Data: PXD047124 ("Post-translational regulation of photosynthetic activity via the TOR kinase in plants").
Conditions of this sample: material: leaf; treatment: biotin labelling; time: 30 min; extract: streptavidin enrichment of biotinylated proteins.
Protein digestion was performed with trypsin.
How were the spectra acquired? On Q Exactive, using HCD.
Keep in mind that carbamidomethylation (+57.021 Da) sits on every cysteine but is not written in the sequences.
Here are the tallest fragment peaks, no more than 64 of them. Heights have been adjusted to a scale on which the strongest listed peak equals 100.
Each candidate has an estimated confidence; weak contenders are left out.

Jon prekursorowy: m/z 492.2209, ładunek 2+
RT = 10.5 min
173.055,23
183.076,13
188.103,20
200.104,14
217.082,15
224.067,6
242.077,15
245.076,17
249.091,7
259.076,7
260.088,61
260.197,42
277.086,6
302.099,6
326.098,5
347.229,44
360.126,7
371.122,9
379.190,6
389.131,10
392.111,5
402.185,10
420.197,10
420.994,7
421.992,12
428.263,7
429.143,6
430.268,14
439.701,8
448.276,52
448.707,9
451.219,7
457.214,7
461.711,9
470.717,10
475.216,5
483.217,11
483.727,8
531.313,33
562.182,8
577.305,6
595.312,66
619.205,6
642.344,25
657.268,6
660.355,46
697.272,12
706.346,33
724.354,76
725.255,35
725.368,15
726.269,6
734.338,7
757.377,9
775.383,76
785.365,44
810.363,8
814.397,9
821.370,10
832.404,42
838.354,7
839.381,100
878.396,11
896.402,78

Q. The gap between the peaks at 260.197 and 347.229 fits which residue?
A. The gap is 87.032, which matches serine (S), residue mass 87.032.

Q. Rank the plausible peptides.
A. SGDEM(+15.99)TSLK, 99%

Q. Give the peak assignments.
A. 260.197 y2 | 347.229 y3 | 448.276 y4 | 595.312 y5 | 724.354 y6 | 839.381 y7 | 420.197 y7^2 | 896.402 y8 | 448.707 y8^2 | 260.088 b3 | 389.131 b4 | 430.268 y4-H2O | 531.313 y5-CH4SO | 577.305 y5-H2O | 660.355 y6-CH4SO | 706.346 y6-H2O | 775.383 y7-CH4SO | 821.370 y7-H2O | 832.404 y8-CH4SO | 878.396 y8-H2O | 439.701 y8-H2O^2 | 242.077 b3-H2O | 371.122 b4-H2O | 619.205 b6-H2O | 483.217 precursor-H2O^2 | 173.055 internal-GD | 217.082 internal-DE-CO | 245.076 internal-DE | 249.091 internal-M(+15.99)T | 259.076 internal-EM(+15.99)-H2O | 277.086 internal-EM(+15.99) | 302.099 internal-GDE | 392.111 internal-DEM(+15.99)